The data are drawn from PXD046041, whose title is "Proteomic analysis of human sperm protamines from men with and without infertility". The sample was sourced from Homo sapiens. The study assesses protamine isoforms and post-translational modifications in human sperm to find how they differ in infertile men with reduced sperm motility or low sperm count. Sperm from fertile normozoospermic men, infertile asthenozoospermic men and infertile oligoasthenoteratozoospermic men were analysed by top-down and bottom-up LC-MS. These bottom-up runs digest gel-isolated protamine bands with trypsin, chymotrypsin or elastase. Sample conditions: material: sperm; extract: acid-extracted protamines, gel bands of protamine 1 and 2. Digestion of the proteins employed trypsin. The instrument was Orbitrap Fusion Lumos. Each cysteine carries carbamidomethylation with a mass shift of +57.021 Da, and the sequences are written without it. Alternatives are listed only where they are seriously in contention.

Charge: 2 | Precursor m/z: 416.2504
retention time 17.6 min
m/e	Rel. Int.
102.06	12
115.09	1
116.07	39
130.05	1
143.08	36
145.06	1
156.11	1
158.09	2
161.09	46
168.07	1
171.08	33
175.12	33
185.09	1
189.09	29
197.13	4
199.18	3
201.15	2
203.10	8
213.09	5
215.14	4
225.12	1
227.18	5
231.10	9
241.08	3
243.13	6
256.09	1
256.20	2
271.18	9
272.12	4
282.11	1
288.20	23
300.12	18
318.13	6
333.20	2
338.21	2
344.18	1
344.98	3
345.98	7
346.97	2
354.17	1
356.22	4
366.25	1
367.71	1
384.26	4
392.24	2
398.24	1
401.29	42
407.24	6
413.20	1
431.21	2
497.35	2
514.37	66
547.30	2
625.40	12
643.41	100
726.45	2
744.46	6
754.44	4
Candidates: no reliable match
Measured neutral mass: 830.486 Da